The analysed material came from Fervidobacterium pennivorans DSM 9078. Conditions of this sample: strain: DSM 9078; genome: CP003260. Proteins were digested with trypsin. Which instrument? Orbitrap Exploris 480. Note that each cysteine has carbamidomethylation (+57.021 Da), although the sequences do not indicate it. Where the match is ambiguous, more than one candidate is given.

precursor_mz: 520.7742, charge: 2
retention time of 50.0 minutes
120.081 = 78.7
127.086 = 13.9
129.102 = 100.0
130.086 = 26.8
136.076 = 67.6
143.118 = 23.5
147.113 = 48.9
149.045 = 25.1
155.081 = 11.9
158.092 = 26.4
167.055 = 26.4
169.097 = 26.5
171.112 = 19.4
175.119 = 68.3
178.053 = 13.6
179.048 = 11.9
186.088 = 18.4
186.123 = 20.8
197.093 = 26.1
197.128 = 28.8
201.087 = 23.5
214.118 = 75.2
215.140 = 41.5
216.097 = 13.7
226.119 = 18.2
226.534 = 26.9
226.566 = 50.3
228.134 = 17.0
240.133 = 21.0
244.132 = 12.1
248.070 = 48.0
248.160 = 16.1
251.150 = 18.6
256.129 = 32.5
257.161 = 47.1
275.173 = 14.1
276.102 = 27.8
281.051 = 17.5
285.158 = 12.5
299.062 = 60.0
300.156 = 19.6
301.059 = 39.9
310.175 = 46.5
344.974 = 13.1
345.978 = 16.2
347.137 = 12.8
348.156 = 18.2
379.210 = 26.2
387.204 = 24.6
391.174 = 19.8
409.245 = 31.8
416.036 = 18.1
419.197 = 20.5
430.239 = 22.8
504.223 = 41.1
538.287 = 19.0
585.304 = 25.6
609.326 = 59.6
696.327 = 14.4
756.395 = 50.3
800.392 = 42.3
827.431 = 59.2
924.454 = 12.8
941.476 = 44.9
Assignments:
mz,ion
120.081,immonium F
129.102,y1-H2O
130.086,y1-NH3
136.076,immonium Y
147.113,y1
186.123,a2
197.093,b2-NH3
214.118,b2
257.161,a3
285.158,b3
300.156,int AEV
310.175,y2
348.156,int FAE
409.245,y3
538.287,y4
609.326,y5
756.395,y6
827.431,y7
924.454,y8-NH3
941.476,y8
Peptide call: VNAFAEVYK
Est. probability: 99%
Could also be: nothing close
Backbone bonds with an ion: 8 of 8; Protein: Glutamate dehydrogenase (Ferpe_1357, H9UD41); Position in protein: 386-394; Neutral mass: 1039.534 Da; Residues whose order the peaks leave open: none